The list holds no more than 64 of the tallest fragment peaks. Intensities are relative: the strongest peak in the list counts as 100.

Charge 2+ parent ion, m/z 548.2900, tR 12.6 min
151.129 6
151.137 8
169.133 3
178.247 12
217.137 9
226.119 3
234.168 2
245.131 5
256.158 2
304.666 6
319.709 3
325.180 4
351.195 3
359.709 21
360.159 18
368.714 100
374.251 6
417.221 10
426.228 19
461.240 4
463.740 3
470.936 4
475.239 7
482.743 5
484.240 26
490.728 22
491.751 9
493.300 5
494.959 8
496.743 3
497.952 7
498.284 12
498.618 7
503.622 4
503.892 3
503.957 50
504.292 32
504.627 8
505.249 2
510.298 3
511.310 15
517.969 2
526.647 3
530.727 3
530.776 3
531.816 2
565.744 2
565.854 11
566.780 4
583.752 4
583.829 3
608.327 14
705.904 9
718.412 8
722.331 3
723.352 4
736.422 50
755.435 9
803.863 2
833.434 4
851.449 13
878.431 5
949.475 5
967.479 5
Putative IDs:
#1 IMDPQHRAK [99%]
Mods: none | Molecular formula: C46H78N16O13S | Monoisotopic mass: 1094.5655 Da | Mass error: -0.0 ppm | Backbone bonds with an ion: 7 of 8 | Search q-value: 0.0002 | Precursor neutral mass: 1094.565 Da
Labelled peaks: 217.137 (a2), 226.119 (int. PQ), 245.131 (b2), 256.158 (y4++), 360.159 (b3), 368.714 (y6++), 374.251 (y3), 417.221 (y7-H2O++), 426.228 (y7++), 475.239 (b8++), 482.743 (y8-H2O++), 491.751 (y8++), 493.300 (y4-H2O), 511.310 (y4), 722.331 (b6), 736.422 (y6), 833.434 (y7-H2O), 851.449 (y7), 878.431 (b7), 949.475 (b8)

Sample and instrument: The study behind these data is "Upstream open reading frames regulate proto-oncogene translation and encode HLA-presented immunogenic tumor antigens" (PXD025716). The sample was sourced from Homo sapiens. Recorded for this sample: material: CD34-enriched hematopoietic progenitor cells from mobilized blood; clinical group: benign (no hematological malignancy); extract: HLA class I peptides (W6/32 immunoaffinity); method: nano-LC-MS/MS, Orbitrap Fusion Lumos, CID, positive. Enzyme field: none; sample not digested. The technique used to fragment the peptides was CID.